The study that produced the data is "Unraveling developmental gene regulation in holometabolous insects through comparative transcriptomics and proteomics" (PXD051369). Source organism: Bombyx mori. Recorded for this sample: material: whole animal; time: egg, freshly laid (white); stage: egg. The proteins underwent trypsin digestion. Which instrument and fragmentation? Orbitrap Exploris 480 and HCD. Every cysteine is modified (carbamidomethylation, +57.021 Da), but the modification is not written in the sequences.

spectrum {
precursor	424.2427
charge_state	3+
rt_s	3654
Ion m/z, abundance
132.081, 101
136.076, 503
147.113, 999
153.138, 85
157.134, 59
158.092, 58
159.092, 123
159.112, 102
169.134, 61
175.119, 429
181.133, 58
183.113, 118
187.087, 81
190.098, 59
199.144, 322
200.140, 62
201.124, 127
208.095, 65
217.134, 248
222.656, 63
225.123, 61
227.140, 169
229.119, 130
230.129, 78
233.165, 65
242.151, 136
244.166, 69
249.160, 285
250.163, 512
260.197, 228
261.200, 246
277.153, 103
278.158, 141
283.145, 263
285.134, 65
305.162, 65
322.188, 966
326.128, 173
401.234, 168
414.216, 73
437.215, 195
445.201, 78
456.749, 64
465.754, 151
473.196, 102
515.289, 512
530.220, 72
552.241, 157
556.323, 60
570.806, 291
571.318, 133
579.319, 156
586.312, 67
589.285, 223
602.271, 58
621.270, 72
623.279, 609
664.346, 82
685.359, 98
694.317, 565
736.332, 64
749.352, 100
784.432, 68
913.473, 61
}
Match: LQVEVEELRR
How sure: very high, 99%
Precursor mass error: +1.7 ppm
Measured neutral mass: 1269.706 Da
Residues whose order the peaks leave open: V5-E7, L8-R9
Interpreted peaks: 158.092 (y1-NH3), 175.119 (y1), 222.656 (y3^2), 225.123 (b2-NH3), 242.151 (b2), 401.234 (y6^2), 456.749 (y7-H2O^2), 465.754 (y7^2), 515.289 (y8^2), 556.323 (y4-NH3), 570.806 (y9-NH3^2), 579.319 (y9^2), 685.359 (y5-NH3), 784.432 (y6-NH3), 913.473 (y7-NH3)